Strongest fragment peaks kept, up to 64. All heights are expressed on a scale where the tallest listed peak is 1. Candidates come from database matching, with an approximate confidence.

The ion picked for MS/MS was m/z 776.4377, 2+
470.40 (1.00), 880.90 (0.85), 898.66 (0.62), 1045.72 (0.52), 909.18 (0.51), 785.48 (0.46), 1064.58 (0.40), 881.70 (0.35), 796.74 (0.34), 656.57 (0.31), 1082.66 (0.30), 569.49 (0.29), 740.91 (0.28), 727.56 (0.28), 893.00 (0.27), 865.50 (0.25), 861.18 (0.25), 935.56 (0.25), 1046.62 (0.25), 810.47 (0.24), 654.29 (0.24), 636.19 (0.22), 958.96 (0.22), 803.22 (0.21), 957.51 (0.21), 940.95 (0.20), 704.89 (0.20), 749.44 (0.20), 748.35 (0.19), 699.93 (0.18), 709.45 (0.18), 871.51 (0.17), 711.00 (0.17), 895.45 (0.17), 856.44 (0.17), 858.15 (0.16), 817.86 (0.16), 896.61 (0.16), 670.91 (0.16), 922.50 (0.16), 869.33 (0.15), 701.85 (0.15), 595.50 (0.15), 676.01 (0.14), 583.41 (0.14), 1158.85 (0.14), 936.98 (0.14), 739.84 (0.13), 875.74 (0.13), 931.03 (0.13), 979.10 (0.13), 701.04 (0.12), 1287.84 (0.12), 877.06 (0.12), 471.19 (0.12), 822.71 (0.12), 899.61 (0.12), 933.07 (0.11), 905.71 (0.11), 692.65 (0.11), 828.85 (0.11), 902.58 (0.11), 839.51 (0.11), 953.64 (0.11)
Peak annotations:
- 470.40: y4
- 569.49: y5 +V
- 656.57: y6 +S
- 785.48: y7 +E
- 898.66: y8 +I
- 1045.72: y9 +F
- 1158.85: y10 +L
- 1287.84: y11 +E
- 654.29: b5
- 1082.66: b9
- 749.44: b6-18
- 1064.58: b9-18
- 899.61: y8 isotope
- 1046.62: y9 isotope
Best hit: TYELFIESVPLLK
How sure: 0.99
Molecular formula: C75H118N14O21
Theoretical neutral mass: 1550.8596 Da
Error: +0.8 ppm
Explained intensity: 34%
From protein: cAMP-dependent protein kinase type II regulatory subunit (PRKAR2A, A0A8V0Z8R3)
Position in protein: 248-260
Protein's organism: Gallus gallus
Precursor neutral mass: 1550.861 Da
Order not fixed by the main ion series: T1-Y2, P10-K13

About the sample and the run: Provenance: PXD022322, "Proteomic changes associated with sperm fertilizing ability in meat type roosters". Sample organism: Gallus gallus. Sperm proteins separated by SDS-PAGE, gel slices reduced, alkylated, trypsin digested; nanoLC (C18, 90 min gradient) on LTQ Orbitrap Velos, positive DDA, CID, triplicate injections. Protease used: trypsin. Instrument used: LTQ Orbitrap Velos. The fragment scans are low resolution (about ±0.5 m/z).